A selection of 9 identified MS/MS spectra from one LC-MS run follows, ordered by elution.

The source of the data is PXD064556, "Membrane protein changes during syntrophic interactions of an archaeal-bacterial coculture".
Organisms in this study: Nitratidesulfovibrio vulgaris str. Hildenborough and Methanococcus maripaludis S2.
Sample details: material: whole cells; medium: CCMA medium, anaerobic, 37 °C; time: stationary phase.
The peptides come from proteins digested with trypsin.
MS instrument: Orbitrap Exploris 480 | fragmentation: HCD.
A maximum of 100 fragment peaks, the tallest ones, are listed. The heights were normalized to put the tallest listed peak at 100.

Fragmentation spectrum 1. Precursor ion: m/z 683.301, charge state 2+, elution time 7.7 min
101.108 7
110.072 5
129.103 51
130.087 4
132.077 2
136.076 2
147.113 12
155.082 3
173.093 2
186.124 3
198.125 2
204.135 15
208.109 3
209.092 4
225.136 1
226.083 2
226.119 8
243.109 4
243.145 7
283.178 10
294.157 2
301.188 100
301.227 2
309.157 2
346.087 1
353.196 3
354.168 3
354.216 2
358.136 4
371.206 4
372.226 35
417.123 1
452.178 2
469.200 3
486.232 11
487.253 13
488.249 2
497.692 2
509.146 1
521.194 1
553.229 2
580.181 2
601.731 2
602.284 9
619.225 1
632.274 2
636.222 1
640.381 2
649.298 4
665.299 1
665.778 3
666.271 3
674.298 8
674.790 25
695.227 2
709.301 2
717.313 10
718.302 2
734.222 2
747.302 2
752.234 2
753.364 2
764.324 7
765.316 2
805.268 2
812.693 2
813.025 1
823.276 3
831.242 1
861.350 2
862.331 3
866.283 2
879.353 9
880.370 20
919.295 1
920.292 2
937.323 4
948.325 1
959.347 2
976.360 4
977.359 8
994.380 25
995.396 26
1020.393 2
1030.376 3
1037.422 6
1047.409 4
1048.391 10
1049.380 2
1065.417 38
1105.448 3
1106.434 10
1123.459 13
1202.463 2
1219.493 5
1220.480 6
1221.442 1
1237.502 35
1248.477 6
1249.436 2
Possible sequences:
1) KNQDYDDDAPGK [99%]
Formula: C56H84N16O24; Theoretical neutral mass: 1364.5844 Da
Peak assignments: [(301.188, "y3"), (129.103, "y1-H2O"), (1065.417, "b9"), (372.226, "y4"), (1237.502, "y11"), (995.396, "y9"), (994.380, "b8"), (674.790, "precursor-NH3++"), (880.370, "y8"), (204.135, "y2"), (1123.459, "y10"), (487.253, "y5"), (147.113, "y1"), (486.232, "b4"), (1106.434, "y10-NH3"), (1048.391, "b9-NH3"), (283.178, "y3-H2O"), (717.313, "y7"), (602.284, "y6"), (879.353, "b7"), (226.119, "b2-NH3"), (977.359, "b8-NH3"), (674.298, "precursor-H2O++"), (101.108, "a1"), (764.324, "b6"), (243.145, "b2"), (1220.480, "y11-NH3"), (1037.422, "a9"), (1219.493, "b11"), (1047.409, "b9-H2O"), (130.087, "y1-NH3"), (371.206, "b3"), (649.298, "b5"), (243.109, "int NQ"), (976.360, "b8-H2O"), (358.136, "int NQD"), (862.331, "b7-NH3"), (1105.448, "y10-H2O"), (186.124, "y2-H2O"), (155.082, "int PG"), (353.196, "b3-H2O"), (1202.463, "b11-NH3"), (497.692, "b8++"), (747.302, "b6-NH3"), (136.076, "imm(Y)"), (601.731, "b11-NH3++"), (553.229, "y10-H2O++"), (354.216, "y4-H2O"), (632.274, "b5-NH3"), (346.087, "int DDD"), (225.136, "b2-H2O")]

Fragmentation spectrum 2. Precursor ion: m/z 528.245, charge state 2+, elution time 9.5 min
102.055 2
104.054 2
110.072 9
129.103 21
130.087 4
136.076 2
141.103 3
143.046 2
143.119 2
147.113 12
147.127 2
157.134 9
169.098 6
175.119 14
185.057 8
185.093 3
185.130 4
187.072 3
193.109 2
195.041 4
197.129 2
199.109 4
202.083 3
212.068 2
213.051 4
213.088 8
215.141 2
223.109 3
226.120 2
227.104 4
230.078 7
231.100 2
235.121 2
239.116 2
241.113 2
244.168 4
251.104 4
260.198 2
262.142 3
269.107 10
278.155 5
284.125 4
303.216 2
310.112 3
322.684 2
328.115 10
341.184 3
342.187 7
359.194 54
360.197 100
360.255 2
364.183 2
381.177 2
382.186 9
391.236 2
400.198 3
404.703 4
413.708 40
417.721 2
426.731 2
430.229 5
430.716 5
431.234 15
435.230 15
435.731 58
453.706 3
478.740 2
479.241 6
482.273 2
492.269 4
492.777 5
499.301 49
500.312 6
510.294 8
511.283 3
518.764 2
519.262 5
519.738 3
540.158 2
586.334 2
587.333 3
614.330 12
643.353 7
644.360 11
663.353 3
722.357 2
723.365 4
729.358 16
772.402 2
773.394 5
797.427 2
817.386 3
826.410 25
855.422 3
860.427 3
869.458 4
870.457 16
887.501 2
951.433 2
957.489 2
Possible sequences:
1) DNPDDPQVR [99%]
Formula: C42H66N14O18; Theoretical neutral mass: 1054.4680 Da
Peak assignments: [(499.301, "y4"), (413.708, "y7++"), (826.410, "y7"), (729.358, "y6"), (175.119, "y1"), (614.330, "y5"), (328.115, "int PDD"), (230.078, "b2"), (213.051, "b2-NH3"), (404.703, "y7-H2O++"), (519.738, "precursor-NH3++"), (202.083, "a2"), (212.068, "b2-H2O"), (482.273, "y4-NH3"), (540.158, "b5-NH3")]

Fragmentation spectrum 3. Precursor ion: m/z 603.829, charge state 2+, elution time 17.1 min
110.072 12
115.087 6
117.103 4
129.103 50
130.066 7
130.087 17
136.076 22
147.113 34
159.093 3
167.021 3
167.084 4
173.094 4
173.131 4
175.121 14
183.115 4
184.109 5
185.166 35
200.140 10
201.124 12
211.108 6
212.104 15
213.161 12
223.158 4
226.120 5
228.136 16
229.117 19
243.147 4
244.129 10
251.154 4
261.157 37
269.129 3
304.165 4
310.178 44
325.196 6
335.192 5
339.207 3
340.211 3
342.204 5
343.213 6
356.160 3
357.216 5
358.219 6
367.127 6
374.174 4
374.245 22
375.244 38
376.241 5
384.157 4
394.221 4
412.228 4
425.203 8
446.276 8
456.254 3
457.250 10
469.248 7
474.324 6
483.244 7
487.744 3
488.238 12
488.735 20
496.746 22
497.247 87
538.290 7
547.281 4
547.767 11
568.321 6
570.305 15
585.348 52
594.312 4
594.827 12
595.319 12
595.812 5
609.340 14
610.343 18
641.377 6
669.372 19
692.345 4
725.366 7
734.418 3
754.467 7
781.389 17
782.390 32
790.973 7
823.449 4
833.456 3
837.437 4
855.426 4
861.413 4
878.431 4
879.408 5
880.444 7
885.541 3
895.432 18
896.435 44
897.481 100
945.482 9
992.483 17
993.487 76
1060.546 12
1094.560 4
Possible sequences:
1) RGEGAVVLDYK [98%]
Formula: C53H87N15O17; Theoretical neutral mass: 1205.6404 Da
Peak assignments: [(897.481, "b9"), (129.103, "y1-H2O"), (310.178, "y2"), (147.113, "y1"), (136.076, "imm(Y)"), (669.372, "b7"), (130.087, "y1-NH3"), (228.136, "int GAV"), (570.305, "b6"), (595.319, "precursor-NH3++"), (594.827, "precursor-H2O++"), (1060.546, "b10"), (425.203, "y3"), (538.290, "y4"), (641.377, "a7"), (335.192, "b7++")]

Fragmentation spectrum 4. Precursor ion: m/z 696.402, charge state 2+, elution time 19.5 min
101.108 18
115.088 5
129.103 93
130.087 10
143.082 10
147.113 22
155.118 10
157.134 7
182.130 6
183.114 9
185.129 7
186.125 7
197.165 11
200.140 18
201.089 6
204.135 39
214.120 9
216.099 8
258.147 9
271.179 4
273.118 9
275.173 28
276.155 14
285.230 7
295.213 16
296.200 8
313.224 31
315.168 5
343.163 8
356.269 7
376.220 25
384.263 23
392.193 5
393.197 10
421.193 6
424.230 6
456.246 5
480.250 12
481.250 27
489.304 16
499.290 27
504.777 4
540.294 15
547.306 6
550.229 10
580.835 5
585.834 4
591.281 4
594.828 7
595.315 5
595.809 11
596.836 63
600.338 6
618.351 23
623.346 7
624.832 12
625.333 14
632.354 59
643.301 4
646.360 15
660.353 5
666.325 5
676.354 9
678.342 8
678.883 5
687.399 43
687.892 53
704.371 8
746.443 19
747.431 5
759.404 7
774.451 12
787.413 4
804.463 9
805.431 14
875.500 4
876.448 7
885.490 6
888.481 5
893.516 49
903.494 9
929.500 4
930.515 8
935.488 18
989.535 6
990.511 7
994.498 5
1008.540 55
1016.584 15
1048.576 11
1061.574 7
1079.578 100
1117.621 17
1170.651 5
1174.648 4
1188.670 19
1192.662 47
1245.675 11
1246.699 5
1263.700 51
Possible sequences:
1) KAIADFKELTAGK [99%]
Formula: C63H106N16O19; Theoretical neutral mass: 1390.7820 Da
Peak assignments: [(1079.578, "y10"), (129.103, "y1-H2O"), (596.836, "y11++"), (632.354, "y12++"), (1008.540, "y9"), (687.892, "precursor-NH3++"), (1263.700, "y12"), (893.516, "y8"), (1192.662, "y11"), (687.399, "precursor-H2O++"), (204.135, "y2"), (313.224, "b3"), (275.173, "y3"), (499.290, "b5"), (376.220, "y4"), (384.263, "b4"), (618.351, "y6"), (147.113, "y1"), (746.443, "y7"), (1188.670, "b11"), (200.140, "b2"), (101.108, "a1"), (1117.621, "b10"), (489.304, "y5"), (295.213, "b3-H2O"), (646.360, "b6"), (540.294, "y10++"), (1016.584, "b9"), (774.451, "b7"), (130.087, "y1-NH3"), (903.494, "b8"), (183.114, "b2-NH3"), (258.147, "y3-NH3"), (296.200, "b3-NH3"), (186.125, "y2-H2O"), (356.269, "a4"), (623.346, "b12++"), (285.230, "a3"), (157.134, "int AI-CO"), (185.129, "int AI"), (1061.574, "y10-H2O"), (182.130, "b2-H2O"), (885.490, "b8-H2O"), (600.338, "y6-H2O"), (1170.651, "b11-H2O"), (315.168, "b6-NH3++"), (504.777, "y9++"), (1174.648, "y11-H2O"), (585.834, "b11-H2O++"), (875.500, "y8-H2O")]
Likely also present: AAAELMKETGIEK, 2+, precursor 695.87. Ions: b2 143.082, b3 214.120, y2 276.155, b4 343.163, b5 456.246, y6 676.354, y8 935.488, y9 1048.576

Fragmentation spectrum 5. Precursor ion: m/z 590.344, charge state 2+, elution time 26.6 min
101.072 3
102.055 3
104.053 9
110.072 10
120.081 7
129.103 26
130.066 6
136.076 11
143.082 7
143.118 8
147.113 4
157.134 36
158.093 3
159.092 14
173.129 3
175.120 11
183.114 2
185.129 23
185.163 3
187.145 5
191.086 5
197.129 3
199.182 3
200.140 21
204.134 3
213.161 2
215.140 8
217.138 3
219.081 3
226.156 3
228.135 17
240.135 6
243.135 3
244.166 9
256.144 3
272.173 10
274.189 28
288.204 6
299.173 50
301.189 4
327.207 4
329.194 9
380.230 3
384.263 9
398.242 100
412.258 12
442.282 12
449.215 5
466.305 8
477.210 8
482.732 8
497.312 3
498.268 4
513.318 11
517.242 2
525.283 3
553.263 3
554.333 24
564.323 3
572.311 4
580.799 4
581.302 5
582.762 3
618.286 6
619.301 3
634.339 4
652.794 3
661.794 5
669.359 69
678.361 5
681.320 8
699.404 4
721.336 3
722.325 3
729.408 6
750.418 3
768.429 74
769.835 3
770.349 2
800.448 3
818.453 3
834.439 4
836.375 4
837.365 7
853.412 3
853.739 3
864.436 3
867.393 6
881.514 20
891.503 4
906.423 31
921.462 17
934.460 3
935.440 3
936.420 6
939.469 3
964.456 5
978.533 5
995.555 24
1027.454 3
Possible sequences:
1) ALNLVDGVPGPK [99%]
Formula: C53H90N14O16; Theoretical neutral mass: 1178.6659 Da
Peak assignments: [(398.242, "y4"), (768.429, "y8"), (669.359, "y7"), (299.173, "b3"), (157.134, "a2"), (129.103, "y1-H2O"), (554.333, "y6"), (995.555, "y10"), (185.129, "b2"), (200.140, "int LN-CO"), (881.514, "y9"), (228.135, "int LN"), (412.258, "b4"), (384.263, "a4"), (244.166, "y2"), (978.533, "y10-NH3"), (301.189, "y3"), (147.113, "y1"), (497.312, "y5"), (750.418, "y8-H2O"), (197.129, "int VP"), (226.156, "y2-H2O"), (380.230, "y4-H2O"), (213.161, "int LV")]
Likely also present: MSAPPREEEHASFSTWALGPR, 4+, precursor 589.79. Ions: y1 175.120, b2 219.081, y2 272.173, y3 329.194, y4 442.282, y5 513.318, y7 800.448, b9 1027.454

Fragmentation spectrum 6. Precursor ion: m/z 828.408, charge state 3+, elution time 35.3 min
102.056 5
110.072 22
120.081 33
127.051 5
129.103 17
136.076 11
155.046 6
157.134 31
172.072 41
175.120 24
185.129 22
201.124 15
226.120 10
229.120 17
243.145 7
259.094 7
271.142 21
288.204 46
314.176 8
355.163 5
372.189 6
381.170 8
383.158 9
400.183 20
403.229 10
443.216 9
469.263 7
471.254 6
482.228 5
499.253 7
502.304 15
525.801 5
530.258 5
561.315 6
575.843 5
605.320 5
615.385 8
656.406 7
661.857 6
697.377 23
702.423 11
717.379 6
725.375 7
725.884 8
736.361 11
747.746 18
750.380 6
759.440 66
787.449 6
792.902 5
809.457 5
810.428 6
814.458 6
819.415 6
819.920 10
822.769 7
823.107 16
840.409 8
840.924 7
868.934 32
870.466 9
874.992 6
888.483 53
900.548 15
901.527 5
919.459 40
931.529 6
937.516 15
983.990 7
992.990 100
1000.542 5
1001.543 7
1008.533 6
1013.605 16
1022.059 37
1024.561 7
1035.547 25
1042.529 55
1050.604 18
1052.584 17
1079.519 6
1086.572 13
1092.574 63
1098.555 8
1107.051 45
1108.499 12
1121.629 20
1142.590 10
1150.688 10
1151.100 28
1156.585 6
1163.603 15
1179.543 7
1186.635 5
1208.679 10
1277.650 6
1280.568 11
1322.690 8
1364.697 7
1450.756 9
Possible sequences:
1) GNVEVFTGTETIRAEEAEFDLR [99%]
Formula: C107H167N29O39; Theoretical neutral mass: 2482.1976 Da
Peak assignments: [(992.990, "y17++"), (1042.529, "y18++"), (288.204, "y2"), (1107.051, "y19++"), (172.072, "b2"), (919.459, "y16++"), (120.081, "imm(F)"), (868.934, "y15++"), (175.120, "y1"), (271.142, "b3"), (400.183, "b4"), (403.229, "y3"), (383.158, "b4-NH3"), (840.409, "y14++"), (983.990, "y17-H2O++"), (499.253, "b5"), (243.145, "a3"), (725.375, "y12++"), (372.189, "a4"), (1079.519, "y9"), (1156.585, "y20++"), (750.380, "y6"), (155.046, "b2-NH3"), (482.228, "b5-NH3"), (102.056, "imm(E)")]
Likely also present: AIEEPLRQIASNAGFEGSIVVER, 3+, precursor 829.11. Ions: b2 185.129, b3 314.176, b4 443.216, y4 502.304, y5 615.385, y6 702.423, y7 759.440, b7 809.457, y8 888.483, b8 937.516, y9 1035.547, b9 1050.604, y10 1092.574, y12 1277.650, y13 1364.697

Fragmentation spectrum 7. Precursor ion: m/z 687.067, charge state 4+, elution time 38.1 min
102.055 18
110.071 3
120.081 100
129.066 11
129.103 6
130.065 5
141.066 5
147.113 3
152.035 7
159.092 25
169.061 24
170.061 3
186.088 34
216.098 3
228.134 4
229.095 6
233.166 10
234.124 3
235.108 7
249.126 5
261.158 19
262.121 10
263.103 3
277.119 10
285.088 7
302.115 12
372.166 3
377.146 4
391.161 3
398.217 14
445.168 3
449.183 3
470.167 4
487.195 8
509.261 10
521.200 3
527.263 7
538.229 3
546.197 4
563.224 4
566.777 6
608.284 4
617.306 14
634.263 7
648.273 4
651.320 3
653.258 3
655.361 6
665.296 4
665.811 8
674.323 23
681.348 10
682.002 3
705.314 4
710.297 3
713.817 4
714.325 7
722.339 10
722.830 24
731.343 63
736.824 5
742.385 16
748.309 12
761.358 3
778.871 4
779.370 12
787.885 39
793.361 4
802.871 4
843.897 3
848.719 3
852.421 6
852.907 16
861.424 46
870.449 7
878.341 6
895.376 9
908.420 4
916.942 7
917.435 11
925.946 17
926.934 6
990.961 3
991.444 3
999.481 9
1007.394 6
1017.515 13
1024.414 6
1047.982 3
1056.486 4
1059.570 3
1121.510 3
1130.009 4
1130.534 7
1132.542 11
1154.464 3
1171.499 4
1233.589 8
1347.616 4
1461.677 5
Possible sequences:
1) GQWDFNFEFLNNTDFQSKEHGGK [99%]
Formula: C124H169N33O39; Theoretical neutral mass: 2744.2255 Da
Peak assignments: [(120.081, "imm(F)"), (731.343, "y13++"), (861.424, "y15++"), (787.885, "y14++"), (186.088, "b2"), (159.092, "imm(W)"), (722.830, "y13-NH3++"), (169.061, "b2-NH3"), (674.323, "y12++"), (261.158, "y3"), (102.055, "imm(E)"), (925.946, "y16++"), (852.907, "y15-NH3++"), (742.385, "y7"), (398.217, "y4"), (617.306, "y11++"), (1017.515, "y9"), (779.370, "y14-NH3++"), (302.115, "int WD"), (748.309, "b6"), (1132.542, "y10"), (917.435, "y16-NH3++"), (262.121, "int FN"), (722.339, "y13-H2O++"), (277.119, "int FE"), (509.261, "y9++"), (999.481, "y17++"), (895.376, "b7"), (665.811, "y12-NH3++"), (1233.589, "y11"), (487.195, "b4"), (634.263, "b5"), (870.449, "y8"), (235.108, "int DF-CO"), (527.263, "y5"), (916.942, "y16-H2O++"), (1007.394, "b8-NH3"), (852.421, "y8-H2O"), (229.095, "int NN"), (129.103, "y1-H2O"), (566.777, "y10++"), (878.341, "b7-NH3"), (1024.414, "b8"), (655.361, "y6"), (249.126, "int FE-CO"), (1461.677, "y13"), (1056.486, "y18++"), (228.134, "int LN"), (563.224, "int WDFN"), (778.871, "y14-H2O++"), (1130.009, "y19++"), (1347.616, "y12"), (377.146, "int DFN"), (608.284, "y11-H2O++"), (470.167, "b4-NH3"), (1171.499, "b9"), (234.124, "int FN-CO"), (449.183, "int WDF"), (990.961, "y17-NH3++"), (1047.982, "y18-NH3++"), (263.103, "int DF"), (391.161, "int NFE"), (1121.510, "y19-NH3++"), (1154.464, "b9-NH3"), (372.166, "b3"), (147.113, "y1"), (110.071, "imm(H)"), (538.229, "int FNFE"), (445.168, "int NNTD"), (216.098, "int NT")]

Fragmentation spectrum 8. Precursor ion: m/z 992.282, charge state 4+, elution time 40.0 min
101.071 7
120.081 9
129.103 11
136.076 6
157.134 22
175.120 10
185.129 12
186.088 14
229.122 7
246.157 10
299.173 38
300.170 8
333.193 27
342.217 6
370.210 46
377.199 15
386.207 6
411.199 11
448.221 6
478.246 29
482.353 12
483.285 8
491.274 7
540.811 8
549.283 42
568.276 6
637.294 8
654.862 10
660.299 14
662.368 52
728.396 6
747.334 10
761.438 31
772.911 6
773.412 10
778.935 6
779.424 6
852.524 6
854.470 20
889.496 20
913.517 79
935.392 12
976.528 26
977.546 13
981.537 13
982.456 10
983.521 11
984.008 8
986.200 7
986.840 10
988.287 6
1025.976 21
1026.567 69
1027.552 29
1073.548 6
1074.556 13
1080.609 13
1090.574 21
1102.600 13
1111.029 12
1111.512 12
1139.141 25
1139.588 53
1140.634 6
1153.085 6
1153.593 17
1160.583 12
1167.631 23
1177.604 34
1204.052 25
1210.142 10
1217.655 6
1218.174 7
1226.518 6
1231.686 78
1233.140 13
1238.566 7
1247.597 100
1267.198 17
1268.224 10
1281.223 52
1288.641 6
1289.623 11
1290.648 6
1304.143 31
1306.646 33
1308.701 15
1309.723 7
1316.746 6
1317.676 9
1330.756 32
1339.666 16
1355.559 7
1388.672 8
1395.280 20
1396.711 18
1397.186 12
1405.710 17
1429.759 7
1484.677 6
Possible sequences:
1) VRIIPTGDEVLDFTLRPEPGAGQVVESNSQVLATMAR [99%]
Formula: C172H285N49O56S; Theoretical neutral mass: 3965.0681 Da
Peak assignments: [(913.517, "b16++"), (1026.567, "b18++"), (662.368, "y6"), (549.283, "y5"), (1177.604, "y11"), (1306.646, "y12"), (761.438, "y7"), (478.246, "y4"), (976.528, "y9"), (1167.631, "b22++"), (1090.574, "y10"), (889.496, "y8"), (854.470, "b24+++"), (1405.710, "y13"), (377.199, "y3"), (186.088, "int GAG"), (1080.609, "b10"), (981.537, "b9"), (1160.583, "y11-NH3"), (411.199, "int PGAGQ"), (1289.623, "y12-NH3"), (246.157, "y2"), (175.120, "y1"), (654.862, "b12++"), (120.081, "b2-NH3++"), (540.811, "b10++"), (101.071, "imm(Q)"), (1429.759, "b27-H2O++"), (491.274, "b9++"), (1073.548, "y10-NH3"), (728.396, "b13++"), (1288.641, "y12-H2O")]
Likely also present: AINALSEGGISGFYLKEYQGMSPDDWK, 3+, precursor 992.81. Ions: b2 185.129, b3 299.173, y2 333.193, b4 370.210, y3 448.221, y5 660.299, y6 747.334, y8 935.392, y10 1226.518, y11 1355.559

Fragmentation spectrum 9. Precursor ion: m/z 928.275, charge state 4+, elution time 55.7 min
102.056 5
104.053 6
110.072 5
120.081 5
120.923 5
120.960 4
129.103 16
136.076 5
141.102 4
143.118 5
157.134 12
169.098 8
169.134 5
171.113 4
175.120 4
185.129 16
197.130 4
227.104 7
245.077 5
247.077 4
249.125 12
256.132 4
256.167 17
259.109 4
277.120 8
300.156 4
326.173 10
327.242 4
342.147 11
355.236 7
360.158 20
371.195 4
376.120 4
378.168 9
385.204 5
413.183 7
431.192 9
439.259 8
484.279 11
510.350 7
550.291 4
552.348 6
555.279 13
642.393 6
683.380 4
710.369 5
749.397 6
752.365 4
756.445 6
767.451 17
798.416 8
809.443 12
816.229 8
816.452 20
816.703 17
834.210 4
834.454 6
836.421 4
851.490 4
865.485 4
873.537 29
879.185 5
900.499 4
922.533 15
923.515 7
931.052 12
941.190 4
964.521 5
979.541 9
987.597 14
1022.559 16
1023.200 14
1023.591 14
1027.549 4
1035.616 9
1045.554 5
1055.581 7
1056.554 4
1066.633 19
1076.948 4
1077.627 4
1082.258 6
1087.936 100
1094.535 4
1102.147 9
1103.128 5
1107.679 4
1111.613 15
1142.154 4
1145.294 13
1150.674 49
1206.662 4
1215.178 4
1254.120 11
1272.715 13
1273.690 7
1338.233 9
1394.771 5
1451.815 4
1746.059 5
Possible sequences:
1) ALAVEPEVLLMDEPASALDPIATQKIEELIHILK [99%]
Formula: C168H281N39O52S; Theoretical neutral mass: 3709.0264 Da
Peak assignments: [(1150.674, "y21++"), (873.537, "y15++"), (1066.633, "y19++"), (256.167, "b3"), (767.451, "y21+++"), (129.103, "y1-H2O"), (185.129, "b2"), (922.533, "b9"), (987.597, "y17++"), (555.279, "int PASALD"), (1272.715, "y23++"), (931.052, "y16++"), (157.134, "a2"), (809.443, "b8"), (484.279, "b5"), (326.173, "int VEP"), (1035.616, "b10"), (1102.147, "y20++"), (1338.233, "y24++"), (439.259, "int PEVL"), (510.350, "y4"), (355.236, "b4"), (104.053, "imm(M)"), (710.369, "b7"), (1746.059, "y15"), (110.072, "imm(H)"), (1394.771, "y25++"), (102.056, "imm(E)"), (300.156, "int AVE"), (327.242, "a4"), (1107.679, "y9"), (1142.154, "y21-NH3++"), (256.132, "int PAS"), (1215.178, "y22++"), (376.120, "int MDE"), (683.380, "int PEVLLM")]